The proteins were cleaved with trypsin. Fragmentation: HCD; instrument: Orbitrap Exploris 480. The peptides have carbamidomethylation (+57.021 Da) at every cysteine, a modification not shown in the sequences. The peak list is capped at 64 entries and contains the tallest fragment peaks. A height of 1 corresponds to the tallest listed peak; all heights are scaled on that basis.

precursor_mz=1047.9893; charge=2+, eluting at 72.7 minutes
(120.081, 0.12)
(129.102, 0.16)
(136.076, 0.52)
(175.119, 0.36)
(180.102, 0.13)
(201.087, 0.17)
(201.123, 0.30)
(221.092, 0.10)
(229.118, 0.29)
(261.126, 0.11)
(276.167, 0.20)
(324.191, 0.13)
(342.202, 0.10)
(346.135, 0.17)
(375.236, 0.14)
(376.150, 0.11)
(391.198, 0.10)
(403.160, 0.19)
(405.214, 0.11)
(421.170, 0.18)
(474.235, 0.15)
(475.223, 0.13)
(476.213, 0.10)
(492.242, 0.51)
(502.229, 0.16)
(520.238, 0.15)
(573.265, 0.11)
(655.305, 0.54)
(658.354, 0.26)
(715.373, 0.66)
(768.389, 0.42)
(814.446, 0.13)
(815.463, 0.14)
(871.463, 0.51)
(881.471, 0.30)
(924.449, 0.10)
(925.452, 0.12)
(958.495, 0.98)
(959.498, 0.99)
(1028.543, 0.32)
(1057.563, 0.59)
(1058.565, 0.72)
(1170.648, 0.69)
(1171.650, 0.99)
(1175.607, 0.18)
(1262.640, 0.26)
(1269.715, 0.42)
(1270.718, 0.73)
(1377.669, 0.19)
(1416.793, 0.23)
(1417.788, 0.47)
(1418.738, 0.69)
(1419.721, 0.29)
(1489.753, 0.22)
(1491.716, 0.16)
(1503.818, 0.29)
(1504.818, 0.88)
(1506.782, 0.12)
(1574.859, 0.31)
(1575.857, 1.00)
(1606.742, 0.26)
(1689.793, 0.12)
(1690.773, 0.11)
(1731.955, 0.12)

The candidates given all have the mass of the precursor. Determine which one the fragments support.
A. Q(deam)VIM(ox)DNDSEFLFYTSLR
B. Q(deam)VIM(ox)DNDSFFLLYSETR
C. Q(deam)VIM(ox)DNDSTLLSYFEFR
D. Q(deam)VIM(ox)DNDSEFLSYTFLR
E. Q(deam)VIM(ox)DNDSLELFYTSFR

Option B.

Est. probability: 0.98
Fragment annotation: 175.119 [y1]; 276.167 [y2]; 405.214 [y3]; 492.242 [y4]; 655.305 [y5]; 768.389 [y6]; 881.471 [y7]; 1028.543 [y8]; 1175.607 [y9]; 1262.640 [y10]; 1377.669 [y11]; 1491.716 [y12]; 1606.742 [y13]; 229.118 [b2]; 342.202 [b3]; 1690.773 [b14]; 474.235 [y4-H2O]; 324.191 [b3-H2O]; 201.123 [a2]; 475.223 [internal VIM(ox)D]; 120.081 [F immonium]; 136.076 [Y immonium]